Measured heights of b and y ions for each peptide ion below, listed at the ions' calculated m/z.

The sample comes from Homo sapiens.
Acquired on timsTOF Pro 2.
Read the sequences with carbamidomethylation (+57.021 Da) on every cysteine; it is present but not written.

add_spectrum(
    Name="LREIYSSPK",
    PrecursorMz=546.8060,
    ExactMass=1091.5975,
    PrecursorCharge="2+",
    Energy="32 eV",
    mzs=[244.166,270.192,331.198,418.230,512.319,675.382,762.414,823.420,849.446,946.499],
    intensities=[895,830,999,646,378,412,621,482,621,283],
    annotation=["y2","b2","y3","y4","b4","b5","b6","y7","b7","b8"]
)

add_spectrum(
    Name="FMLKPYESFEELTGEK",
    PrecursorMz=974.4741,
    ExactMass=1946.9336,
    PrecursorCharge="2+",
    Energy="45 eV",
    mzs=[279.116,333.177,392.200,434.225,520.295,617.348,909.454,996.486,1168.537,1428.653,1514.724],
    intensities=[971,607,471,624,999,693,193,534,62,369,290],
    annotation=["b2","y3","b3","y4","b4","b5","b7","b8","y10","y12","b12"]
)

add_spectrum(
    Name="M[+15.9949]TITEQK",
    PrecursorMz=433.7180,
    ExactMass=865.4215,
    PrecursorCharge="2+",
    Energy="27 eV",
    mzs=[275.171,404.214,505.262,618.346,719.393],
    intensities=[999,715,942,788,512],
    annotation=["y2","y3","y4","y5","y6"]
)

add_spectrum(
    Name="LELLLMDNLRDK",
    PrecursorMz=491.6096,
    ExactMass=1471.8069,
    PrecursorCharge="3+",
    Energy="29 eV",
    mzs=[356.218,469.302,502.763,531.325,582.386,606.344,615.847,645.368,663.858,680.369,760.395,891.435,1004.519,1230.688],
    intensities=[303,572,999,369,286,410,584,705,618,858,406,618,526,357],
    annotation=["b3","b4","y8++","y4","b5","b10++","y10++","y5","b11++","y11++","y6","y7","y8","y10"]
)

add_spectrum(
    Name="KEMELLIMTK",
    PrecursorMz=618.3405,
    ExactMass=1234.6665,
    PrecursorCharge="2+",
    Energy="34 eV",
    mzs=[379.201,492.285,718.453,744.396,847.496,978.536,988.521,1089.568,1107.579],
    intensities=[943,753,999,640,718,338,492,422,894],
    annotation=["y3","y4","y6","b6","y7","y8","b8","b9","y9"]
)

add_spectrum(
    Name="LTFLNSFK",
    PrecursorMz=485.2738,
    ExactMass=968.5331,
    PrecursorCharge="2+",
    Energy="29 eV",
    mzs=[294.181,381.213,495.256,608.340,755.409,856.456],
    intensities=[398,885,999,536,564,231],
    annotation=["y2","y3","y4","y5","y6","y7"]
)

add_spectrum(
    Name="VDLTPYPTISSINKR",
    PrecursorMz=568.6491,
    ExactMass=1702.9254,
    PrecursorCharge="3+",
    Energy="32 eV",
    mzs=[409.248,429.234,508.298,526.287,530.341,589.830,617.373,638.356,688.880,704.405,745.422,817.489,918.537,1000.535,1015.589,1178.653,1275.706],
    intensities=[993,807,999,514,446,773,412,926,689,931,779,457,784,508,480,147,480],
    annotation=["y7++","b4","y9++","b5","y4","y10++","y5","y11++","y12++","y6","y13++","y7","y8","b9","y9","y10","y11"]
)

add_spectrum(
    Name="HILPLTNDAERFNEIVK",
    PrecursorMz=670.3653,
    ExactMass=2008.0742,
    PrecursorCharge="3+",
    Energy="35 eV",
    mzs=[251.150,364.234,553.304,675.419,761.394,789.462,823.431,825.915,879.973,904.489,936.515,1334.670,1407.738,1435.718,1548.802],
    intensities=[334,231,469,183,437,218,999,151,607,440,703,80,296,296,283],
    annotation=["b2","b3","y9++","b6","b13++","b7","y14++","b14++","y15++","b8","y16++","y11","b12","y12","y13"]
)

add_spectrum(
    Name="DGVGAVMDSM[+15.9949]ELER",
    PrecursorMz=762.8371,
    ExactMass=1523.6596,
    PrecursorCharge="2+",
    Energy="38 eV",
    mzs=[304.162,329.146,499.251,693.324,895.383,1026.423,1125.491,1253.550],
    intensities=[830,999,878,972,270,770,628,797],
    annotation=["y2","b4","b6","y5","y7","y8","y9","y11"]
)

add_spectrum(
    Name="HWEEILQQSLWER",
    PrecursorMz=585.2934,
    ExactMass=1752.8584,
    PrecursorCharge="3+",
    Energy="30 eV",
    mzs=[302.166,453.188,490.241,582.231,603.325,690.357,695.315,808.399,818.416,936.457,946.474,1064.516],
    intensities=[999,505,453,724,562,336,206,222,534,546,384,291],
    annotation=["y4++","b3","y3","b4","y4","y5","b5","b6","y6","b7","y7","b8"]
)

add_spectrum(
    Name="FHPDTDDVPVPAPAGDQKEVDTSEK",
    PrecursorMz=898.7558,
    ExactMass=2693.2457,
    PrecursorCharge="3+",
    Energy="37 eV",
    mzs=[285.135,512.722,702.336,713.289,786.381,828.316,927.384,933.976,991.489,1116.016,1123.505,1205.566,1306.612],
    intensities=[999,576,526,177,390,164,428,448,526,535,337,382,251],
    annotation=["b2","b9++","y13++","b6","y15++","b7","b8","y18++","y19++","b21++","b10","y23++","y12"]
)